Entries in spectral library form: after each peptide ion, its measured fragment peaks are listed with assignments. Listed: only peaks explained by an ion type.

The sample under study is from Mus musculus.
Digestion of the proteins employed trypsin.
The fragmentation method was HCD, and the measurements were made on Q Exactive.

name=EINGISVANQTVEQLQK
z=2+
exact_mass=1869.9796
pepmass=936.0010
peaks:
{129.102, 6.0%} [y1-H2O]
{130.086, 3.8%} [y1-NH3]
{147.113, 11.1%} [y1]
{172.072, 10.5%} [int(NG)]
{201.123, 9.7%} [int(IS)]
{215.140, 22.2%} [a2]
{225.124, 10.2%} [b2-H2O]
{228.134, 8.8%} [int(IN)]
{243.135, 16.4%} [b2]
{257.161, 10.9%} [y2-H2O]
{258.145, 8.7%} [y2-NH3]
{275.173, 7.4%} [y2]
{285.157, 19.2%} [int(ING)]
{339.165, 26.9%} [b3-H2O]
{357.176, 6.3%} [b3]
{388.256, 16.2%} [y3]
{396.190, 37.8%} [b4-H2O]
{414.200, 38.8%} [b4]
{499.289, 27.6%} [y4-NH3]
{509.276, 8.4%} [b5-H2O]
{516.316, 9.9%} [y4]
{527.285, 10.7%} [b5]
{596.308, 7.2%} [b6-H2O]
{645.352, 28.4%} [y5]
{744.424, 18.1%} [y6]
{845.468, 18.0%} [y7]
{973.530, 8.4%} [y8]
{1087.578, 34.9%} [y9]
{1158.613, 59.1%} [y10]
{1257.681, 23.6%} [y11]
{1327.681, 10.6%} [y12-NH3]
{1344.713, 100.0%} [y12]
{1514.812, 9.9%} [y14]
Certainty: 99%